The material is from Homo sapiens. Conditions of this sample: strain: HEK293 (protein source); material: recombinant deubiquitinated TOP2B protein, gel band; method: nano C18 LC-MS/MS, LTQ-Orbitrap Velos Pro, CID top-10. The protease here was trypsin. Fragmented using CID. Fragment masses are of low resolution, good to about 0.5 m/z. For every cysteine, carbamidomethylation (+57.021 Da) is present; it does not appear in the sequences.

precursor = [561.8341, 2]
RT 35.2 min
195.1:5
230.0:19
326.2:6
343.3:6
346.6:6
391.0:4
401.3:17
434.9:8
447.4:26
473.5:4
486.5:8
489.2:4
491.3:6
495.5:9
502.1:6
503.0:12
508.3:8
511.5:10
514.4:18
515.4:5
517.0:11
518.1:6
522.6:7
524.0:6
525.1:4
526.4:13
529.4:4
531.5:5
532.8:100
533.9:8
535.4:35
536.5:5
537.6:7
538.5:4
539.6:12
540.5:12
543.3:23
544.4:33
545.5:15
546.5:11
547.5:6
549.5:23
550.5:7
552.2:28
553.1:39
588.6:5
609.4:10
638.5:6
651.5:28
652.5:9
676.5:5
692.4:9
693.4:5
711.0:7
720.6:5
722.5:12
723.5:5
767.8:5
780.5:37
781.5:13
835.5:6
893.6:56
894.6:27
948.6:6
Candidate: TQLEHILLR - 99%
PTMs: none; Formula: C50H87N15O14; Mass error: -1.8 ppm; Share of listed intensity explained: 40%; Bonds covered: 8 of 8; Neutral mass: 1121.654 Da; Order not shown by the fragments: none
Assigned peaks: b2 = 230.0 | b3 = 343.3 | y3 = 401.3 | y7++ = 447.4 | y8++ = 511.5 | y4 = 514.4 | y4 M+1 = 515.4 | prec-H2O++ = 553.1 | b5 = 609.4 | y5 = 651.5 | y5 M+1 = 652.5 | b6 = 722.5 | b6 M+1 = 723.5 | y6 = 780.5 | y6 M+1 = 781.5 | b7 = 835.5 | y7 = 893.6 | y7 M+1 = 894.6 | b8 = 948.6